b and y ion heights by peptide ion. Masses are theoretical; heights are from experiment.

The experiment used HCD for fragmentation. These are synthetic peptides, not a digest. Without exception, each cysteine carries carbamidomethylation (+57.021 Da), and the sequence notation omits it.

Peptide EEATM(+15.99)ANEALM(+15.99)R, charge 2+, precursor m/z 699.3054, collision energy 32
-----
(175.119,240) (y1);
(259.092,360) (b2);
(322.154,160) (y2);
(330.130,140) (b3);
(431.177,90) (b4);
(435.238,210) (y3);
(484.220,130) (y8++);
(506.276,400) (y4);
(534.744,120) (y9++);
(570.263,50) (y10++);
(635.318,360) (y5);
(749.361,649) (y6);
(820.398,999) (y7);
(967.434,370) (y8);
(1068.481,200) (y9);
(1139.518,130) (y10)
-----

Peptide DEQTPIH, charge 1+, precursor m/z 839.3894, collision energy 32
-----
(156.077,799) (y1);
(245.077,50) (b2);
(269.161,90) (y2);
(366.214,999) (y3);
(373.135,150) (b3);
(467.261,170) (y4);
(474.183,290) (b4);
(571.236,80) (b5);
(724.362,60) (y6)
-----

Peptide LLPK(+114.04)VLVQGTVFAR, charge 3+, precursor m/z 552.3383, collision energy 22
-----
(227.175,170) (b2);
(389.714,40) (y7++);
(393.224,50) (y3);
(439.248,20) (y8++);
(492.293,40) (y4);
(593.341,30) (y5);
(650.362,150) (y6);
(665.434,10) (b5);
(714.920,999) (y12++);
(877.587,10) (b7)
-----

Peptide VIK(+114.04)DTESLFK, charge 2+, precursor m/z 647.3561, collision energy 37
-----
(147.113,709) (y1);
(213.160,200) (b2);
(294.181,569) (y2);
(407.265,140) (y3);
(455.298,90) (b3);
(494.297,340) (y4);
(541.280,70) (y8++);
(597.822,110) (y9++);
(623.340,140) (y5);
(724.388,460) (y6);
(839.415,999) (y7);
(1081.552,789) (y8)
-----

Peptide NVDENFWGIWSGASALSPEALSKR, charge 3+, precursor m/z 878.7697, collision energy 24
-----
(175.119,43) (y1);
(214.119,420) (b2);
(329.146,145) (b3);
(390.246,29) (y3);
(400.735,43) (y7++);
(444.251,72) (y8++);
(458.188,101) (b4);
(572.231,72) (b5);
(574.367,29) (y5);
(579.828,14) (y11++);
(615.346,29) (y12++);
(643.857,43) (y13++);
(687.373,101) (y14++);
(719.299,203) (b6);
(780.412,319) (y15++);
(800.462,174) (y7);
(836.954,72) (y16++);
(865.465,811) (y17++);
(887.495,174) (y8);
(905.379,101) (b7);
(958.505,854) (y18++);
(1000.579,87) (y9);
(1032.039,521) (y19++);
(1071.616,58) (y10);
(1075.484,58) (b9);
(1089.061,333) (y20++);
(1153.582,188) (y21++);
(1158.648,72) (y11);
(1211.095,999) (y22++);
(1286.706,29) (y13);
(1373.738,58) (y14);
(1559.818,29) (y15)
-----

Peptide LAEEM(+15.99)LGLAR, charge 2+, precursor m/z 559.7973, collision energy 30
-----
(175.119,240) (y1);
(185.128,859) (b2);
(246.156,290) (y2);
(314.171,220) (b3);
(338.694,90) (y6++);
(359.240,150) (y3);
(403.215,90) (y7++);
(416.262,999) (y4);
(443.214,80) (b4);
(467.737,100) (y8++);
(503.255,150) (y9++);
(529.346,579) (y5);
(590.249,90) (b5);
(676.381,500) (y6);
(703.333,20) (b6);
(760.355,30) (b7);
(805.424,649) (y7);
(934.466,969) (y8);
(1005.503,500) (y9)
-----